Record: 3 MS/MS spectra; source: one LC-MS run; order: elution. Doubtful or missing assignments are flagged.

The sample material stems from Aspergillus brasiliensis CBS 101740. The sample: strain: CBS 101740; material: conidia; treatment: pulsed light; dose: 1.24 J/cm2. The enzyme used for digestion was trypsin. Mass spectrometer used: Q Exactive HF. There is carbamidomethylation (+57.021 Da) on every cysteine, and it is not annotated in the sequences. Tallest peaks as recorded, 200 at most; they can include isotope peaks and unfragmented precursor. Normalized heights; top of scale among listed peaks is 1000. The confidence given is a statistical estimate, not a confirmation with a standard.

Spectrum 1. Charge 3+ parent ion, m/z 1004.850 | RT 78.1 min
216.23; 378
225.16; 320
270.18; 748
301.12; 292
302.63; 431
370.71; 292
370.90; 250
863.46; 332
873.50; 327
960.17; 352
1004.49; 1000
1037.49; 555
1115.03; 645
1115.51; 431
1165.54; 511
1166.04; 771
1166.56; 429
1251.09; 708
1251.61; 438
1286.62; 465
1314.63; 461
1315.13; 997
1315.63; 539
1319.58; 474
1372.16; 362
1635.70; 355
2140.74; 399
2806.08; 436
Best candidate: VAVIGAGLTGVSAAAHCVGHGFDVEIFEAR at M+2
Posterior probability: 60%
Fragment ions: {"863.46": "y7", "1115.03": "y21(2+)", "1165.54": "y22(2+)", "1314.63": "y26(2+)", "270.18": "b3", "1166.04": "y22(2+) isotope", "1166.56": "y22(2+) 2nd isotope", "1315.13": "y26(2+) isotope", "1315.63": "y26(2+) 2nd isotope"}

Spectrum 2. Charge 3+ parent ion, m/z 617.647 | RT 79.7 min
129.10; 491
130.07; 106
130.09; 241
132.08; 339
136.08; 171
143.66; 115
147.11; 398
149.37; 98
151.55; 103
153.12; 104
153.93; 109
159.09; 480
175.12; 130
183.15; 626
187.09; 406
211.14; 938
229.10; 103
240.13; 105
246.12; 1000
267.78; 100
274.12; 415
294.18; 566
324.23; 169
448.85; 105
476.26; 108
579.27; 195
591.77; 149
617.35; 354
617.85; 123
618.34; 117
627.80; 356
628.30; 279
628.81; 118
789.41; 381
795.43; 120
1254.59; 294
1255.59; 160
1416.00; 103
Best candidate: SWPILPPQDTSLAEFK plus a sodium ion in place of a proton (+21.982 Da), site not determined
Posterior probability: 40%
Fragment ions: {"147.11": "y1", "294.18": "y2", "795.43": "y7", "579.27": "y10(2+)", "1254.59": "y11", "627.80": "y11(2+)", "789.41": "y14(2+)", "274.12": "b2", "129.10": "y1-18", "130.09": "y1-17", "246.12": "a2", "183.15": "PI-28 internal", "211.14": "PI internal", "324.23": "PIL internal", "159.09": "imm. W", "628.30": "y11(2+) isotope", "1255.59": "y11 isotope"}

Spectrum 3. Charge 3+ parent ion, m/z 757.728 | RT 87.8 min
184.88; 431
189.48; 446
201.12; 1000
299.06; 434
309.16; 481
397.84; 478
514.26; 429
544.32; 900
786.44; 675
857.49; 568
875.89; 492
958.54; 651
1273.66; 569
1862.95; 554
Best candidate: EVDVAPTWVSEVTAELGAQLR at M+1
Posterior probability: 90%
Mods: none | Formula: C100H160N26O34 | Bonds covered: 6 of 20 | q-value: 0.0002 | From protein: TATA-binding protein interacting (TIP20) domain-containing protein (ASPBRDRAFT_111874, A0A1L9V0S9) | Order not fixed by the main ion series: E1-A5, P6-V9, S10-V12, E15-L16, G17-R21
Fragment ions: {"544.32": "y5", "786.44": "y7", "857.49": "y8", "958.54": "y9", "1273.66": "y12", "514.26": "b5", "201.12": "a2"}